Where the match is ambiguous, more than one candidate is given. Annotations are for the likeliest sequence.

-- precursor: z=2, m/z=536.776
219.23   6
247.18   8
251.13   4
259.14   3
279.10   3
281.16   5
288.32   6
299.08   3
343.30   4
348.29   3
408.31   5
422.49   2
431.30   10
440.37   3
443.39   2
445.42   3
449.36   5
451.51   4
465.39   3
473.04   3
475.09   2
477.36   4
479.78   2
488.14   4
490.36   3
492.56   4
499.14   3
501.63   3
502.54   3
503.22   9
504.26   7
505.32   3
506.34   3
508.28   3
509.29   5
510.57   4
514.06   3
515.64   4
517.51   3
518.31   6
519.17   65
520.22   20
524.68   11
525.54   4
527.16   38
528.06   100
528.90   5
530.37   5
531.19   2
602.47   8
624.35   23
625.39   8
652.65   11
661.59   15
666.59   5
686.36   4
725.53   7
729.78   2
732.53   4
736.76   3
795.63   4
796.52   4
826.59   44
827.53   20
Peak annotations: 219.23 a2+; 247.18 b2+; 348.29 b3+; 431.30 b4-H2O+; 449.36 b4+; 509.29 y6-H2O+; 527.16 y6+; 528.06 precursor-H2O++; 624.35 y7+; 625.39 y7+ isotope; 725.53 y8+; 826.59 y9+; 827.53 y9+ isotope
Call: FVTTPVAHSGG (95%)
Explained intensity: 48%; Backbone bonds with an ion: 4 of 10; Residues whose order the peaks leave open: F1-V2, V6-G11

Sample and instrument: The sample was prepared from Selaginella moellendorffii. Recorded for this sample: run type: fraction series; material: green tissue; extract: native protein extract, size exclusion chromatography; fraction: SEC fraction 04. Digestion: trypsin. Acquisition was done on Orbitrap Fusion Lumos. Expect fragment mass errors of up to 0.5 m/z.